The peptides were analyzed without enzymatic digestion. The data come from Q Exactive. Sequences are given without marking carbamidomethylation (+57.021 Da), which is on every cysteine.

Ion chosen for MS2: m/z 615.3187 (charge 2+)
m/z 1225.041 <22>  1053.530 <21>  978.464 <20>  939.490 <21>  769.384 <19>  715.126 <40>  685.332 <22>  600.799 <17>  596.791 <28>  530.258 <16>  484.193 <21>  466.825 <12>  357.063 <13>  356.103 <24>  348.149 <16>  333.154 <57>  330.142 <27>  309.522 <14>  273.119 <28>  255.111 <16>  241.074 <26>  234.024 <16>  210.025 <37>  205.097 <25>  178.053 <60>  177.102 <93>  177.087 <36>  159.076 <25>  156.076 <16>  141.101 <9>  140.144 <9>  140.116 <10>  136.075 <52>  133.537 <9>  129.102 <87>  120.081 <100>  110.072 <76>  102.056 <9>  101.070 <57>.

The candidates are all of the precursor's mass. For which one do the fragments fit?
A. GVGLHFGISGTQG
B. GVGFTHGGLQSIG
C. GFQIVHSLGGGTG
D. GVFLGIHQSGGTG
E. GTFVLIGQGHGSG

C, peptide GFQIVHSLGGGTG. The b and y ions that match come to 0 for A, 0 for B, 8 for C, 3 for D and 1 for E.

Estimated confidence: 0.99
Fragment annotation: 101.070 imm. Q | 110.072 imm. H | 120.081 imm. F | 159.076 y2-H2O | 177.087 y2 | 177.102 a2 | 205.097 b2 | 273.119 y4-H2O | 330.142 y5-H2O | 333.154 b3 | 348.149 y5 | 530.258 y7-H2O | 685.332 y8 | 769.384 b7 | 939.490 b9 | 1053.530 b11